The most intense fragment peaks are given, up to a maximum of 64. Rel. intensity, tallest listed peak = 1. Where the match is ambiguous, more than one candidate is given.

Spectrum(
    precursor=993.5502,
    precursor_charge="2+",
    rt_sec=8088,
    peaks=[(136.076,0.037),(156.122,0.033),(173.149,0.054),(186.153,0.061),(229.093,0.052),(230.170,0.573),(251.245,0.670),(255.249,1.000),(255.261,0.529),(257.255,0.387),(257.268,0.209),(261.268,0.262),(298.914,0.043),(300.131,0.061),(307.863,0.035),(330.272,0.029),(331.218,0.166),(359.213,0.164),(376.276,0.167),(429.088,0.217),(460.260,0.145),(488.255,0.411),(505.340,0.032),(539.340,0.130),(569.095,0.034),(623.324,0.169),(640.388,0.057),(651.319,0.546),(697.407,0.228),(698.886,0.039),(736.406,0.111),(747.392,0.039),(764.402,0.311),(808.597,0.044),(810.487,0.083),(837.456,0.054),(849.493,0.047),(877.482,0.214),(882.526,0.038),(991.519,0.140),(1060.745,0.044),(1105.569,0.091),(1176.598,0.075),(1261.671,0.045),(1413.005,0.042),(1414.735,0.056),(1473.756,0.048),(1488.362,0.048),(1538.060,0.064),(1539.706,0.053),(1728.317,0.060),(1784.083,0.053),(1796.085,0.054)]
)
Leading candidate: (tmt)-EEYLLNNAIGTYK(tmt) - confident
Modified residues: a TMT 6/10/11-plex tag on the N-terminus and a TMT 6/10/11-plex tag on K13 | Molecular formula: C85[13C]8H146N18[15N]2O27 | Backbone bonds with an ion: 12 of 12 | Source protein: 3-hydroxyisobutyryl-CoA hydrolase (A0A3Q2EJ06) | Protein positions: 116-128 | Protein's organism: Cyprinodon variegatus | Measured neutral mass: 1985.086 Da
Interpreted peaks: 136.076 Imm-Y | 230.170 intact tag | 300.131 internal NNA | 331.218 a1 | 359.213 b1 | 376.276 y1 | 460.260 a2 | 488.255 b2 | 539.340 y2 | 623.324 a3 | 640.388 y3 | 651.319 b3 | 697.407 y4 | 736.406 a4 | 764.402 b4 | 810.487 y5 | 849.493 a5 | 877.482 b5 | 991.519 b6 | 1105.569 b7 | 1176.598 b8

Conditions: The biological source of the sample is Cyprinodon variegatus. Liver proteins extracted in urea/thiourea/CHAPS by sonication, acetone precipitated, trypsin digested, TMT10-plex labelled, pooled, high-pH reversed-phase fractionated into 8 fractions; nanoLC (EASY-nLC) ESI-MS/MS on LTQ Orbitrap Elite. Experimental condition: run type: fraction series; material: liver; sex: male; TMT mix: 5 ethinyl estradiol 100 ng/L pools and 5 solvent control (DMSO) pools; time: 7 days exposure. Proteolysis was carried out with trypsin. The experiment used LTQ Orbitrap Elite as its mass spectrometer.